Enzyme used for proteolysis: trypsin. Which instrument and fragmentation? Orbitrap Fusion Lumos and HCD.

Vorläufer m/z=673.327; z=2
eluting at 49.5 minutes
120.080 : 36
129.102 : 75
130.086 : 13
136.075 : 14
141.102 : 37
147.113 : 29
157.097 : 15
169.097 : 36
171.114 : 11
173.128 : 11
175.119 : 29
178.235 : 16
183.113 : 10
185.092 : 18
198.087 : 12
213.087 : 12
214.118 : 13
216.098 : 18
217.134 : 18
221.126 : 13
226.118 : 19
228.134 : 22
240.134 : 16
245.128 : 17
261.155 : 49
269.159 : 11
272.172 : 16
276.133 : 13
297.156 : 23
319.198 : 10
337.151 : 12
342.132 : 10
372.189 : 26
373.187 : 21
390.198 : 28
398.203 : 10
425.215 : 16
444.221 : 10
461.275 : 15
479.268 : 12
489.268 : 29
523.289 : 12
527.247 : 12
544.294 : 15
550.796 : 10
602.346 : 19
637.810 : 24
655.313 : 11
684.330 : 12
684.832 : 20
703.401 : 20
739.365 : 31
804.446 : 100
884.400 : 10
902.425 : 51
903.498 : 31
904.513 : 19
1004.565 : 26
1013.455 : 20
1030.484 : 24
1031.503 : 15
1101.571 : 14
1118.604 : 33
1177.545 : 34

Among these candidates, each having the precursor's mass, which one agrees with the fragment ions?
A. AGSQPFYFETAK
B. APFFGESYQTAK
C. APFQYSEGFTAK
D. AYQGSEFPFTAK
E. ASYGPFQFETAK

C - APFQYSEGFTAK.

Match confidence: 99%
Ion assignments:
y1-H2O: 129.10
y8: 902.43
a2: 141.10
immonium F: 120.08
b2: 169.10
y10: 1177.55
y7: 739.37
y1: 147.11
y9: 1030.48
y11 2+: 637.81
int(PFQ): 373.19
y9-NH3: 1013.46
immonium Y: 136.08
y1-NH3: 130.09
y5: 523.29
y3: 319.20
b4: 444.22
y8-H2O: 884.40
Looks chimeric with: AGVNTVTTLVENK (2+), giving b3 228.13, y2 261.16, y3 390.20, y4 489.27, y6 703.40, y7 804.45, y9 1004.57, y10 1118.60